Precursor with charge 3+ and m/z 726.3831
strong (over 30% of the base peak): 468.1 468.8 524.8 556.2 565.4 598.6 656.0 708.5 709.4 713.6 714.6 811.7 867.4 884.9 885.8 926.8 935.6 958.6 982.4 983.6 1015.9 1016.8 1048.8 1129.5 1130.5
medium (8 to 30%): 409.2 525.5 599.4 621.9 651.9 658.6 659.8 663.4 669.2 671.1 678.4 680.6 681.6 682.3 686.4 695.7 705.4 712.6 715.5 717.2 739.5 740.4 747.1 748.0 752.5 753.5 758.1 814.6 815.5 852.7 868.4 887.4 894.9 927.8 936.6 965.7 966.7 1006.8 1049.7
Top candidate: RPLLVVGAELFDDPVM[Oxidation]FDK - 0.99
Modifications: oxidation on M16 | Calculated monoisotopic mass: 2176.1238 Da | Precursor error: +1.7 ppm | Matched intensity: 56% | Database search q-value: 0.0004
Peak assignments:
mz,ion
409.2,y3
468.8,b9++
524.8,b10++
556.2,y4
565.4,y9++
598.6,b11++
621.9,y10++
656.0,b12++
678.4,b6
686.4,y11++
713.6,b13++
752.5,y6
753.5,y6 isotope
811.7,b15++
867.4,y7
868.4,y7 isotope
884.9,b16++
935.6,b9
936.6,b9 isotope
958.6,b17++
982.4,y8
983.6,y8 isotope
1015.9,b18++
1048.8,b10
1049.7,b10 isotope
1129.5,y9
1130.5,y9 isotope

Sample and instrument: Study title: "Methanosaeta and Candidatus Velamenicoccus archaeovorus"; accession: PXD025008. The proteins underwent trypsin digestion. Peptides were fragmented with CID and the spectra were recorded on LTQ Orbitrap Velos. Fragment tolerance: 0.5 m/z.